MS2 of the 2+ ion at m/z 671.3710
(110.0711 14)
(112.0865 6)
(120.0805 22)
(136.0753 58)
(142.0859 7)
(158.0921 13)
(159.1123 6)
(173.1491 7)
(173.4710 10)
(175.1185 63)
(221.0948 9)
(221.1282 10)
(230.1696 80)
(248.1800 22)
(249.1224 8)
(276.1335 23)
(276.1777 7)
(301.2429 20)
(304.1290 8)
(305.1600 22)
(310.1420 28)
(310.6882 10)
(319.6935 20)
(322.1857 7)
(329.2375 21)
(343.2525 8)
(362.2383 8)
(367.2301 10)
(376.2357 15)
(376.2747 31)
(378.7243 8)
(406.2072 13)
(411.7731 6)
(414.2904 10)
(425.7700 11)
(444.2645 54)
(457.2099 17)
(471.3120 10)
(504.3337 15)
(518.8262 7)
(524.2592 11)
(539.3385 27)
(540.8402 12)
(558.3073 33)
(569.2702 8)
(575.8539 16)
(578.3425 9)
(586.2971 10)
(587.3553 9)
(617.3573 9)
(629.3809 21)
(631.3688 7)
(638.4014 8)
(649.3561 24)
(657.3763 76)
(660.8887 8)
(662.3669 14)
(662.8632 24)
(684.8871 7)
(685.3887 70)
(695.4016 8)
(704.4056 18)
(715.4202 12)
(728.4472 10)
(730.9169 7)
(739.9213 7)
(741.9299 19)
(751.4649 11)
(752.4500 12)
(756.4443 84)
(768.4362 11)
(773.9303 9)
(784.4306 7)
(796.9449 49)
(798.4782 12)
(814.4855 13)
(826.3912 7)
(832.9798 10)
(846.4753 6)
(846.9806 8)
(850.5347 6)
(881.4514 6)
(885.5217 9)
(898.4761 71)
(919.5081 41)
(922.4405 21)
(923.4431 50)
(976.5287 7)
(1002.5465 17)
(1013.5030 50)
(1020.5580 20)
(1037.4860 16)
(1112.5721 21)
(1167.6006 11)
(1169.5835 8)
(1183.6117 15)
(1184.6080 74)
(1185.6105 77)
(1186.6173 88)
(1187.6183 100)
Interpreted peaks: 756.4443 [b5], 230.1696 [whole tag], 657.3763 [b4], 898.4761 [y7], 175.1185 [y1], 136.0753 [imm(Y)], 444.2645 [b2], 1013.5030 [y8], 919.5081 [b6], 558.3073 [b3], 662.8632 [precursor-NH3²⁺], 120.0805 [imm(F)], 305.1600 [y2-NH3], 629.3809 [a4], 329.2375 [b1], 1020.5580 [b7], 301.2429 [a1], 1002.5465 [b7-H2O], 662.3669 [precursor-H2O²⁺], 158.0921 [y1-NH3], 406.2072 [y3-NH3], 586.2971 [y4], 728.4472 [a5], 569.2702 [y4-NH3], 784.4306 [y6], 322.1857 [y2], 881.4514 [y7-NH3], 112.0865 [imm(R-NH3)]
Candidate peptides:
- (tmt)-VN(deam)NVVYTFR - secure
Mods: a TMT 6/10/11-plex tag on the N-terminus and deamidation on N2; Molecular formula: C59[13C]4H97N14[15N]O17; Monoisotopic mass: 1340.7291 Da; Precursor error: -1.3 ppm; Matched intensity: 40%; Taxon: Chaetomium thermophilum; Measured neutral mass: 1340.727 Da; Stretches of unproven order: none

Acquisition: The material is from Thermochaetoides thermophila. Protein cleavage by trypsin. MS instrument: Q Exactive Plus | fragmentation: HCD.